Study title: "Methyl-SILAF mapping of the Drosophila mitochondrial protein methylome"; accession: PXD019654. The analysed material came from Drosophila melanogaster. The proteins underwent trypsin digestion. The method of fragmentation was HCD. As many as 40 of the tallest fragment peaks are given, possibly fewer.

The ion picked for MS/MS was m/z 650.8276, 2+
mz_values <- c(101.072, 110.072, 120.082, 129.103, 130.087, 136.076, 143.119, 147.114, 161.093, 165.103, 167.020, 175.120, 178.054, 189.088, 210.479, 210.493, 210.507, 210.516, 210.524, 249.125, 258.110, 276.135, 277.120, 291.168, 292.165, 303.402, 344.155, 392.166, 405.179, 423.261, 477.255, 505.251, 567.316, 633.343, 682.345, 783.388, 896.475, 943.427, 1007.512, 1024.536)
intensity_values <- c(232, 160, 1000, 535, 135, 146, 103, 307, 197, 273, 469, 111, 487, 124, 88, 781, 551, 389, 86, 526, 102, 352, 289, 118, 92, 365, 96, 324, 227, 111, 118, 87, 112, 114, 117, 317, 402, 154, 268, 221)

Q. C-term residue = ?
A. Lysine, symbol K.

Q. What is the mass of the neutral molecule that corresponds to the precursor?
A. 1299.641 Da [(m/z − 1.00728) × 2].

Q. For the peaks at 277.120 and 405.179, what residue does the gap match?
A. The gap amounts to 128.059; the matching residue is glutamine (Q) at residue mass 128.059.

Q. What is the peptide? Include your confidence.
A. FEQLTDEYKK, 99%

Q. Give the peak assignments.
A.
101.072 → imm(Q)
120.082 → imm(F)
129.103 → y1-H2O
130.087 → y1-NH3
136.076 → imm(Y)
147.114 → y1
249.125 → a2
277.120 → b2
405.179 → b3
567.316 → y4
682.345 → y5
783.388 → y6
896.475 → y7
1007.512 → y8-NH3
1024.536 → y8

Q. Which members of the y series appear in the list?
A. y1, y4, y5, y6, y7 and y8.

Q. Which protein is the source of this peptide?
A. FI16621p1 (CG30005-RA, H0RNE2), residues 59 to 68; the same sequence is also encoded elsewhere (other genes: 1).

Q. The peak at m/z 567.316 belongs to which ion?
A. It is y4 at m/z 567.316: the last 4 residues (EYKK), charge 1+.

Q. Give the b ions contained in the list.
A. b2 and b3.